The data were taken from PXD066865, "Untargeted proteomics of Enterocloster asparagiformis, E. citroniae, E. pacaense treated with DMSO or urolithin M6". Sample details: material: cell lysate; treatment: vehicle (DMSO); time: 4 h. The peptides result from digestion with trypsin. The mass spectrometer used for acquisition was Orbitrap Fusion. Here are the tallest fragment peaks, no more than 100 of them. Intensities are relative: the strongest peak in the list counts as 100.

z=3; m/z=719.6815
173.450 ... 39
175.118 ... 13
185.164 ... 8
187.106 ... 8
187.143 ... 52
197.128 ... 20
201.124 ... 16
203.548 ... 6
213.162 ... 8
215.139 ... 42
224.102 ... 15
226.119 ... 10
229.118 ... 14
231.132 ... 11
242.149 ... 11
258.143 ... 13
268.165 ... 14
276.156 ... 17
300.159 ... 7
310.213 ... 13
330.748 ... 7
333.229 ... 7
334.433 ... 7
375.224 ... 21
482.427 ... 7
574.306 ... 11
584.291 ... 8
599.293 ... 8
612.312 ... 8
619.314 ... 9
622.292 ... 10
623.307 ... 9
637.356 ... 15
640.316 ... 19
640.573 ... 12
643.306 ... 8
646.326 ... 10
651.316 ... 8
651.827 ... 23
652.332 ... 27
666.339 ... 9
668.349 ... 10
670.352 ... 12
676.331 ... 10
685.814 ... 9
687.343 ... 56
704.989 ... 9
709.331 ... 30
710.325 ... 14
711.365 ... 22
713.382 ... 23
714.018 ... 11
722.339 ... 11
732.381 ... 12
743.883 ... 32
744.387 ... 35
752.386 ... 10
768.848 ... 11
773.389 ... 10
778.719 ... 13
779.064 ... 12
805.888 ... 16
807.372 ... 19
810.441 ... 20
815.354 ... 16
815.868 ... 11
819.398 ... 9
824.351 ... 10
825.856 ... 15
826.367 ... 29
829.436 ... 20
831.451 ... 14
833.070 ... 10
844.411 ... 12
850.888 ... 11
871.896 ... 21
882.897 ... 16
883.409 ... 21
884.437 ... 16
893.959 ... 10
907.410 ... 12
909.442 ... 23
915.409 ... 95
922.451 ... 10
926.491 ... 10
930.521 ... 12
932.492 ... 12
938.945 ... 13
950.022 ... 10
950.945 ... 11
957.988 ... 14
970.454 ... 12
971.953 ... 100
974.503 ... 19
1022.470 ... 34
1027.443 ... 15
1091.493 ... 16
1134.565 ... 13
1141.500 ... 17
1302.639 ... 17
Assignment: LTLSEENTKEEMDYVVEK (0.99)
Formula: C92H149N21O36S; Theoretical neutral mass: 2156.0195 Da; Error: +1.5 ppm; Species: [Clostridium] asparagiforme; Observed mass: 2156.023 Da
Matched peaks:
971.95,y16²⁺
915.41,y15²⁺
187.14,a2
215.14,b2
1022.47,y17²⁺
375.22,y3
871.90,y14²⁺
197.13,b2-H2O
807.37,y13²⁺
1141.50,y9
276.16,y2
882.90,b15-H2O²⁺
637.36,y5
310.21,b3-H2O
258.14,y2-H2O
752.39,y6